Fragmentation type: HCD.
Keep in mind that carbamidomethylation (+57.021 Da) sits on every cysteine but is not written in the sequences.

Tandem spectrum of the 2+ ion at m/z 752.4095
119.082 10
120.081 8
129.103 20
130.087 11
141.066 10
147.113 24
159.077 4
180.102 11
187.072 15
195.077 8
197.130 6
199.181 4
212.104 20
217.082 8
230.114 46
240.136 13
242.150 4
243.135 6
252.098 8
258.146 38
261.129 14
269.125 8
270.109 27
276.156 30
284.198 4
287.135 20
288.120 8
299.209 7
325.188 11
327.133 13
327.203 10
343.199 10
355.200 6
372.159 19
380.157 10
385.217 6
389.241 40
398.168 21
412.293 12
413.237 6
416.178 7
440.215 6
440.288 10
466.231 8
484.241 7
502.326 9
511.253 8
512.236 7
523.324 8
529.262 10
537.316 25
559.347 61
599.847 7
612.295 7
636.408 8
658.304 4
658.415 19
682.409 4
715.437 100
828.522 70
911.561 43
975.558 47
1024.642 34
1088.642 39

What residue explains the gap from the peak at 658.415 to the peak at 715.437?
The peaks are 57.022 apart, matching glycine (G) with residue mass 57.021.

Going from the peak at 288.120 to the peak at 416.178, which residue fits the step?
The separation is 128.058, consistent with glutamine (Q) at residue mass 128.059.

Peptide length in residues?
Length: 14 residues.

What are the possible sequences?
- ADTQLM[Oxidation]LGVGLIEK	secure

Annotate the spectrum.
y(7)+ at 715.437, y(8)+ at 828.522, y(5)+ at 559.347, y(9)+ at 975.558, int TQ at 230.114, y(9)-CH4SO+ at 911.561, y(3)+ at 389.241, y(10)+ at 1088.642, y(2)-H2O+ at 258.146, y(10)-CH4SO+ at 1024.642, y(2)+ at 276.156, b(3)-H2O+ at 270.109, y(1)+ at 147.113, b(4)-H2O+ at 398.168, y(1)-H2O+ at 129.103, int TQ-H2O at 212.104, y(6)+ at 658.415, b(2)+ at 187.072, int LM[Oxidation] at 261.129, int TQL-H2O at 325.188, y(1)-NH3+ at 130.087, int LGVG at 327.203, b(5)+ at 529.262, int TQL at 343.199, y(4)+ at 502.326, b(3)+ at 288.120, b(5)-H2O+ at 511.253, int DT at 217.082, b(4)+ at 416.178, y(11)-H2O++ at 599.847, b(5)-NH3+ at 512.236, int GLIE at 413.237, int IE at 243.135, int GLI at 284.198, int QL at 242.150, a(2)+ at 159.077